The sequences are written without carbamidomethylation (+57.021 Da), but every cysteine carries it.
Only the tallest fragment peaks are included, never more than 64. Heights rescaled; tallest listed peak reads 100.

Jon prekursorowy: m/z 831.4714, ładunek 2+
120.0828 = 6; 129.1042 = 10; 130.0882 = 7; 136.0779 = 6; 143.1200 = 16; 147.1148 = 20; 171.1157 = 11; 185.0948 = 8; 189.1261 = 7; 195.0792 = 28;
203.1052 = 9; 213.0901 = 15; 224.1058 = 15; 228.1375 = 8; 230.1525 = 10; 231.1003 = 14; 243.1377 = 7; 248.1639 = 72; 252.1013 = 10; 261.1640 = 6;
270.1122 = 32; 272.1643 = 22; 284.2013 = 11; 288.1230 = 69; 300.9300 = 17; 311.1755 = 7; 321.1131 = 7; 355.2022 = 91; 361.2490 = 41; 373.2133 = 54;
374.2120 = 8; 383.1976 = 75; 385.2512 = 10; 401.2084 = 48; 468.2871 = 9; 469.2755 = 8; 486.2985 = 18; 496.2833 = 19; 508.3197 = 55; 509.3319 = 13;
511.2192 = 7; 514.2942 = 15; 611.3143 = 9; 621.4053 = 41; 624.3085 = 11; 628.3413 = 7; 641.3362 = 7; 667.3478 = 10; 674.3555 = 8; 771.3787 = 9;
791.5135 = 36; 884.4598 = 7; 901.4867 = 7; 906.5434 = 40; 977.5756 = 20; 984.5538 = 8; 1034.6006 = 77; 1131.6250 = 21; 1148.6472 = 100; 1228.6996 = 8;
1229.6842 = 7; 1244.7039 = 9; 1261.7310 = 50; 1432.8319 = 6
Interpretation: ETGLLNGADGILFITK, 0.99
Formula: C75H124N18O24
Intensity explained: 77%
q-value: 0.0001
Organism: Carnobacterium divergens
Measured neutral mass: 1660.928 Da
Residues whose order the peaks leave open: E1-T2, G10-I11
Peak labels:
1148.6472 y11
1034.6006 y10
383.1976 b4-H2O
248.1639 y2
288.1230 b3
508.3197 y4
373.2133 a4
1261.7310 y12
401.2084 b4
621.4053 y5
361.2490 y3
906.5434 y8
791.5135 y7
270.1122 b3-H2O
272.1643 int. TGL
1131.6250 y11-NH3
977.5756 y9
147.1148 y1
496.2833 b5-H2O
486.2985 a5
143.1200 int. GL-CO
213.0901 b2-H2O
514.2942 b5
231.1003 b2
171.1157 int. GL
284.2013 int. GLL
230.1525 y2-H2O
667.3478 b7-H2O
129.1042 y1-H2O
385.2512 int. TGLL
203.1052 a2
611.3143 b6-NH3
1244.7039 y12-NH3
228.1375 int. LN
130.0882 y1-NH3
628.3413 b6
120.0828 Imm-F
261.1640 int. LF

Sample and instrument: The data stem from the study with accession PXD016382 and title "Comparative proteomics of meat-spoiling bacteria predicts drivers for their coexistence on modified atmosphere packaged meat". Conditions of this sample: material: bacterial cells; medium: meat simulation medium; time: exponential growth phase. Proteolytic enzyme: trypsin. MS/MS on Q Exactive HF-X, fragmentation by HCD.